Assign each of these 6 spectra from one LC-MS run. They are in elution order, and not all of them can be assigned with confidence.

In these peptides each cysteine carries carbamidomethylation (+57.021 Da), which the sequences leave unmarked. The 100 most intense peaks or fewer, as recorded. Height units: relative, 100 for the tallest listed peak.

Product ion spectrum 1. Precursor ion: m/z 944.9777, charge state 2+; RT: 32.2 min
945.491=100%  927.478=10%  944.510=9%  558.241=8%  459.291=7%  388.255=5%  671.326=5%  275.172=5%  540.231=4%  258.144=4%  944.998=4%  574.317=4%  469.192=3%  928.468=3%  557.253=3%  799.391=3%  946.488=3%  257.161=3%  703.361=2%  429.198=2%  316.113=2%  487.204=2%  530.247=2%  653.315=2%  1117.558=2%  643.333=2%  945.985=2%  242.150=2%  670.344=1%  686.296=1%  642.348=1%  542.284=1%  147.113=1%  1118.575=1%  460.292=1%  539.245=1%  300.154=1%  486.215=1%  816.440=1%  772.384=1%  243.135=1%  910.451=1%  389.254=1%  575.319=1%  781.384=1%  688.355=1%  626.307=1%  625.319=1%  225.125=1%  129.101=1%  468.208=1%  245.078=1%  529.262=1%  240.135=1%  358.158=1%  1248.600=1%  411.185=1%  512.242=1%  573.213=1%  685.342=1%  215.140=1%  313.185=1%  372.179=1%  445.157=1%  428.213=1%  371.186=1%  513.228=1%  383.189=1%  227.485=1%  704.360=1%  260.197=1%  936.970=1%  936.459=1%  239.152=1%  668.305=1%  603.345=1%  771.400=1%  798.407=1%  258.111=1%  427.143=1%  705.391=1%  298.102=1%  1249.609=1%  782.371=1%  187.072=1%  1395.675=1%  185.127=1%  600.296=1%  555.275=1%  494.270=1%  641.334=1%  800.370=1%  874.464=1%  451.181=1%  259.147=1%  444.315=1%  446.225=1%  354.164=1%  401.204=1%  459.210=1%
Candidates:
* KDIHFMPCSGLTGANLK (60%)
* KDIHFMPCSGLTGANIK (25%)
I/L variants: identical fragment masses.
Neutral mass: 1887.941 Da
Peak identities (top candidate):
y1	147.113
y2	260.197
y6	603.345
y11	1117.558
y12	1248.600
y13	1395.675
b4	494.270
b5	641.334
b6	772.384
y1-H2O	129.101
parent-NH3++	936.459
y12 13C	1249.609

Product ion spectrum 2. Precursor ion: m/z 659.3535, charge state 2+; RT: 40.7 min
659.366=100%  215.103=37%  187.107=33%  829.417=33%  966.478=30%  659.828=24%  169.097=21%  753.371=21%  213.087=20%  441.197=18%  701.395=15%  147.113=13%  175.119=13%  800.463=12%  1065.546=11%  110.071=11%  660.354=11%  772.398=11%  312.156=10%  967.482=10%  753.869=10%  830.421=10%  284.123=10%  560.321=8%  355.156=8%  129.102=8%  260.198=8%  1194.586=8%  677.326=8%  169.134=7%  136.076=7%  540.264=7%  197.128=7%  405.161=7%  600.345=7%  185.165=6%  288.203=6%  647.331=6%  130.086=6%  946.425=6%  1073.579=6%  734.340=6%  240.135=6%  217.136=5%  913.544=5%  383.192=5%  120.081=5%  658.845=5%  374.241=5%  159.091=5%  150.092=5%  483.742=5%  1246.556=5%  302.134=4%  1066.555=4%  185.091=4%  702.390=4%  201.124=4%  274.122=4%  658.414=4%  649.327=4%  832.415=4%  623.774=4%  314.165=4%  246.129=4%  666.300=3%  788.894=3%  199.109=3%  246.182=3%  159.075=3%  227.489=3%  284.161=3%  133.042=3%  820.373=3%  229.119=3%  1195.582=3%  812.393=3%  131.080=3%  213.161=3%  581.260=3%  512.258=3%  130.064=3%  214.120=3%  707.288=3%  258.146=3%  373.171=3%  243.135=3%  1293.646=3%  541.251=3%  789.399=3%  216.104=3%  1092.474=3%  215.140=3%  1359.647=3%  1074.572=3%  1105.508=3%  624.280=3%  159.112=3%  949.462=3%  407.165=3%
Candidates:
* LMCLVTGAPSIR (90%)
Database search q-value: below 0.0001 | Neutral mass: 1316.692 Da
Peak identities:
y1	175.119
y2	288.203
y6	600.345
y7	701.395
y8	800.463
y9	913.544
y10	1073.579
b3	405.161
a2	217.136
immonium C(cam)	133.042

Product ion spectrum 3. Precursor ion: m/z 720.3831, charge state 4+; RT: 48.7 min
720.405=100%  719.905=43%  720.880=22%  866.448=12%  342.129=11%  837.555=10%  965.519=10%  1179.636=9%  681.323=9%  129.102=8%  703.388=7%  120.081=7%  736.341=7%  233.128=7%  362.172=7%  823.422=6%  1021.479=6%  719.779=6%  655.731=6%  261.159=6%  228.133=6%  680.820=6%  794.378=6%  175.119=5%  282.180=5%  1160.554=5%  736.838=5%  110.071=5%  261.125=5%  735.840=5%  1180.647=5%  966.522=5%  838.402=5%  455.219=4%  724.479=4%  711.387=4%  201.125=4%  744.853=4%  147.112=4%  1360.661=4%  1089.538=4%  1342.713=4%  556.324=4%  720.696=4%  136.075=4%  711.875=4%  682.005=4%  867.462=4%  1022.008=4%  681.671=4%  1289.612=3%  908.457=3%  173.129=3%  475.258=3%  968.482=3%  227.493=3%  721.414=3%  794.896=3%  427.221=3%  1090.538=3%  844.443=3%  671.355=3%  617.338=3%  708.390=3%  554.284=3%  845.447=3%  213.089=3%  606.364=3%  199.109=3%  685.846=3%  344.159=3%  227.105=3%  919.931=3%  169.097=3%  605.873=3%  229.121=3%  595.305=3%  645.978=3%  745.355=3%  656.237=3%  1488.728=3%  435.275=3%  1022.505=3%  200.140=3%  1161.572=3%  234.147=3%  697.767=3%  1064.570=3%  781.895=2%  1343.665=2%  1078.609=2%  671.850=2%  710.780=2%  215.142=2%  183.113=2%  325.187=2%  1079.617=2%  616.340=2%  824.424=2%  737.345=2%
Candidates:
* KKPALVSIPEDIVQAEAGGMHTVCLSK (99%)
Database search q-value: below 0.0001 | Neutral mass: 2877.503 Da
Peak identities:
y1	147.112
y2	234.147
y7	844.443
y10	1089.538
y11	1160.554
y12	1289.612
y13	1360.661
y13++	680.820
y14++	744.853
y15++	794.378
y17++	908.457
y19++	1021.479
y19+++	681.323
b2++	129.102
b7	724.479
b8	837.555
b18+++	616.340
y14-H2O++	735.840
y14-NH3++	736.341
PAL internal	282.180
PED internal	342.129
SIPE internal	427.221
PEDIV internal	554.284
immonium H	110.071
y14-NH3++ 13C	736.838
y14-NH3++ 13C2	737.345
y14++ 13C	745.355
y7 13C	845.447
y10 13C	1090.538

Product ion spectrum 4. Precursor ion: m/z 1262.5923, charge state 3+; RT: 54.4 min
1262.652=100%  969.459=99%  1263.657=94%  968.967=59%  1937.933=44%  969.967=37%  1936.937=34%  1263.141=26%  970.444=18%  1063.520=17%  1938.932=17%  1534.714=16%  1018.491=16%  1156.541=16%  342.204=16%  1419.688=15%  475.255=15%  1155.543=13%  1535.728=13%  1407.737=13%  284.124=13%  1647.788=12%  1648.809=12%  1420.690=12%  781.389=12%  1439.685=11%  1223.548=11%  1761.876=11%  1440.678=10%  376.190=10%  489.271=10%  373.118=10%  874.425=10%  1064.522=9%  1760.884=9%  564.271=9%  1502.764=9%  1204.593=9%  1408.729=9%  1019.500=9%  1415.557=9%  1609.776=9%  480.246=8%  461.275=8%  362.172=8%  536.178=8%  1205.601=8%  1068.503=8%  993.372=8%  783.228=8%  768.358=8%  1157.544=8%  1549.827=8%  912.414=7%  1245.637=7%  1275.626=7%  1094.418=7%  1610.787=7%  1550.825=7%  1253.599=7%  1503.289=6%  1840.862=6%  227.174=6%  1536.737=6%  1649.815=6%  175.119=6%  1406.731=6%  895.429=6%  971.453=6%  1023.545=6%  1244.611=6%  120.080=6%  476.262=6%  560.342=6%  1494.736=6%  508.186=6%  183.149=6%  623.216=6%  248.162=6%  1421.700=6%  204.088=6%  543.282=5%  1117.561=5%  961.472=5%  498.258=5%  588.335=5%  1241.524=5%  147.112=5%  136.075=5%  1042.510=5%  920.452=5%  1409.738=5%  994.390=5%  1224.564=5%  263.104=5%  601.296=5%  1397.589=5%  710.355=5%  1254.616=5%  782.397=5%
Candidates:
* CPDYSCPITFSSPADITILLDGSASVGSHNFDITK (99%)
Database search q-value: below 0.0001 | Neutral mass: 3784.755 Da
Peak identities:
y1	147.112
y2	248.162
y7	874.425
y8	961.472
y9	1018.491
y10	1117.561
y11	1204.593
y12	1275.626
y14	1419.688
y14++	710.355
y15	1534.714
y16	1647.788
y17	1760.884
b3	373.118
b4	536.178
b5	623.216
b6	783.228
b8	993.372
b9	1094.418
b12	1415.557
a4	508.186
PAD internal	284.124
LLD internal	342.204
PADIT internal	498.258
immonium F	120.080
immonium Y	136.075
y9 13C	1019.500
y11 13C	1205.601
y14 13C	1420.690
y14 13C2	1421.700
y15 13C	1535.728
y15 13C2	1536.737
y17 13C	1761.876

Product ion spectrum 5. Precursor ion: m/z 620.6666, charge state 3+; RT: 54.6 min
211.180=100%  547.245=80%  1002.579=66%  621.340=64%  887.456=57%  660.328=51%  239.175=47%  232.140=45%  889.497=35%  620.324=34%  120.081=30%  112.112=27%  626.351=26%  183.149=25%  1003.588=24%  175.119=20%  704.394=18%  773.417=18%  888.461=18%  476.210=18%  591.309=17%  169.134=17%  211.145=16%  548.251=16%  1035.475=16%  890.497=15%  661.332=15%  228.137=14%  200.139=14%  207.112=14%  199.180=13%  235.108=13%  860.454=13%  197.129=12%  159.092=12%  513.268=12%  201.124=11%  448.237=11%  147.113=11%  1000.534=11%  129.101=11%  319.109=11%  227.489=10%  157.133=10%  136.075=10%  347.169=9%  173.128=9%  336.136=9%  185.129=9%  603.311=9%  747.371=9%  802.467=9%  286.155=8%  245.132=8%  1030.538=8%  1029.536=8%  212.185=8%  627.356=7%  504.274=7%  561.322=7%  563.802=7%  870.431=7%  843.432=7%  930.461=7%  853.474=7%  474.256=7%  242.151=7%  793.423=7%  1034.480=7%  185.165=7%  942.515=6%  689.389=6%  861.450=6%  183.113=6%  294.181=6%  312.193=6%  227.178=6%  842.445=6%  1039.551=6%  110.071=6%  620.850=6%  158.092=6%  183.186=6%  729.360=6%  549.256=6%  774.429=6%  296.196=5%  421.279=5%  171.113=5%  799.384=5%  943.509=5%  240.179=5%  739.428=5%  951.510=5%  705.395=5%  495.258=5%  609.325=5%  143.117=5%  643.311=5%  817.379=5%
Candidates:
* VLDSMPVLDSVLSESLR (90%)
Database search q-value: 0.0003 | Neutral mass: 1858.978 Da
Peak identities:
y1	175.119
y4	504.274
y5	591.309
y6	704.394
b6	643.311
y1-NH3	158.092
a2	185.165
y6 13C	705.395

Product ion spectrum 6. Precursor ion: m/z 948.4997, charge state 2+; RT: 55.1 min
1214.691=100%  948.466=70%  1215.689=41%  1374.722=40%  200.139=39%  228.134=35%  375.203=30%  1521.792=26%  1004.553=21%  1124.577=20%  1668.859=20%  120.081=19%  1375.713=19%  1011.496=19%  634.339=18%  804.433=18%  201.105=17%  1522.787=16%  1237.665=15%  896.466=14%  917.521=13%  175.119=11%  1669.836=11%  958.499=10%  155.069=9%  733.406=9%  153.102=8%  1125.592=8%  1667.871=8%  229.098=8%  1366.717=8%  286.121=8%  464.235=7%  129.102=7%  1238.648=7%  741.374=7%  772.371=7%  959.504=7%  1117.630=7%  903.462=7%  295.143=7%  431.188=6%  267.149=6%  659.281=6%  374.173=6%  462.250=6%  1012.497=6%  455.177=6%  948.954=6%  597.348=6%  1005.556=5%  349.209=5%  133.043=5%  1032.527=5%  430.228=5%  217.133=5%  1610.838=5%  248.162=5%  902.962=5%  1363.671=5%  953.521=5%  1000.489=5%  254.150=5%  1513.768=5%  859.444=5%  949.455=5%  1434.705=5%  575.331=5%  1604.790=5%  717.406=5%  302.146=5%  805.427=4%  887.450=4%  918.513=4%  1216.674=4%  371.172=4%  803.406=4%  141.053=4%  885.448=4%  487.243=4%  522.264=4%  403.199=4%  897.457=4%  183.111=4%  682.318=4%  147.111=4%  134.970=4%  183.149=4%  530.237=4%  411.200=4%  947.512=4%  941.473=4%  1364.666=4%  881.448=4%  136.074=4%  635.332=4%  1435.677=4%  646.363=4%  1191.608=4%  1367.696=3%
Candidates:
* NIFFCPLSLSAALGMVR (99%)
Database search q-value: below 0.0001 | Neutral mass: 1894.985 Da
Peak identities:
y1	175.119
y4	462.250
y5	575.331
y6	646.363
y7	717.406
y8	804.433
y9	917.521
y10	1004.553
y11	1117.630
y12	1214.691
y13	1374.722
y14	1521.792
y15	1668.859
b2	228.134
b3	375.203
b4	522.264
b15-H2O	1604.790
a2	200.139
FF-CO internal	267.149
FF internal	295.143
CPL internal	371.172
FFC internal	455.177
immonium F	120.081
immonium C(cam)	133.043
y10 13C	1005.556
y12 13C	1215.689
y14 13C	1522.787

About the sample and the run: The sample under study is from Bos taurus. Experimental condition: strain: Holstein; material: rumen epithelium. Digestion: trypsin. Fragmentation by HCD; spectra measured on Q Exactive HF.